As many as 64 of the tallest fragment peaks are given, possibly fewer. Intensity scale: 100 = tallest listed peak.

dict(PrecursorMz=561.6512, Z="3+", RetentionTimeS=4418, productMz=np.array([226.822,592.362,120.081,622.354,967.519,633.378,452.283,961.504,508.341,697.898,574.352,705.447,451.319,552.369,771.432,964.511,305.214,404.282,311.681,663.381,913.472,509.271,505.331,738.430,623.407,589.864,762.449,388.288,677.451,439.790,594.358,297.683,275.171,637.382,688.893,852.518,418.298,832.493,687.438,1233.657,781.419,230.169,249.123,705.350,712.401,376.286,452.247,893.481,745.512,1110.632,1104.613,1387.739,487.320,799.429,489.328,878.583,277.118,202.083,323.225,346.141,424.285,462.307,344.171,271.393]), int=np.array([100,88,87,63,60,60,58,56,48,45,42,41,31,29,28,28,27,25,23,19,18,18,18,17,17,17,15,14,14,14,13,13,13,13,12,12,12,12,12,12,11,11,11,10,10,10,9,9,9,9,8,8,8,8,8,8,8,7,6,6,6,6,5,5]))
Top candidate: [+304.2071]-FPYSNFATK[+304.2071]
How sure: very high
Formula: C68[13C]14H121N13[15N]4O20 | Theoretical neutral mass: 1681.9325 Da | Bond coverage: 7 of 8 | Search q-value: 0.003 | Source protein: Competence protein ComL (comL, Q6MRG1) | Taxon: Bdellovibrio bacteriovorus | Observed mass: 1681.932 Da | Order not fixed by the main ion series: P2-Y3
Fragment assignments: 120.081 = immonium F | 305.214 = tag ion | 424.285 = a1 | 451.319 = y1 | 452.283 = b1 | 552.369 = y2 | 623.407 = y3 | 712.401 = b3 | 771.432 = a4 | 781.419 = b4-H2O | 799.429 = b4 | 913.472 = b5
Further peaks fit a co-eluting peptide: [+304.2071]-M[+15.9949]GLPILTEGK[+304.2071] [z=3] - 508.341 = y2 | 509.271 = b2 | 622.354 = b3 | 637.382 = y3 | 738.430 = y4 | 832.493 = b5

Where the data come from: The sample material stems from Bdellovibrio bacteriovorus HD100. The sample: strain: HD100 and K-12 MG1655; material: cell pellet; genotype: wild type; medium: Ca/HEPES buffer. Enzymatic digestion was performed using trypsin. The experiment used Orbitrap Fusion Lumos as its mass spectrometer.